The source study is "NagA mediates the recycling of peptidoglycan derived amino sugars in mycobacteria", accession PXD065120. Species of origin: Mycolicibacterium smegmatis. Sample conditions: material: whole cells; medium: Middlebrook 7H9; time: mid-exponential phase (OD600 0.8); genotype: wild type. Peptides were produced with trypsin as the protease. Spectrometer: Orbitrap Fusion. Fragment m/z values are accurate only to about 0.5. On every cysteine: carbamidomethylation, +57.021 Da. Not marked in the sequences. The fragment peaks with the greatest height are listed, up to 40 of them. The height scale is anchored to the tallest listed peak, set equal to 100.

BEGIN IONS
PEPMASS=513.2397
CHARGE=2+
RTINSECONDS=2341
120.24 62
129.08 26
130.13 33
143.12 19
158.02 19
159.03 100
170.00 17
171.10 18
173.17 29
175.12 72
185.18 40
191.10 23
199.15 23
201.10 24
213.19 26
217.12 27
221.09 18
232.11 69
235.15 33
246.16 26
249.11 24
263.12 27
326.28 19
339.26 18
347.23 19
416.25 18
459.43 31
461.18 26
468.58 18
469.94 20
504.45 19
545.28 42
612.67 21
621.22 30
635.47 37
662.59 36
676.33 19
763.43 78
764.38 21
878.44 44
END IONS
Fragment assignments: y1 +R 175.12 | y3 +QL 416.25 | y4 +E 545.28 | y5 +M 676.33 | y6 +S 763.43 | y7 +D 878.44 | b2 +FD 263.12 | y1-NH3 158.02 | a2 235.15 | precursor-H2O(2+) 504.45 | y6+i 764.38
Candidate: FDSMEQLR
Certainty: 99%
Modifications: none
Error: +0.1 ppm
Intensity explained: 31%
Cleavages seen: 6 of 7
Observed mass: 1024.465 Da
Residues whose order the peaks leave open: Q6-L7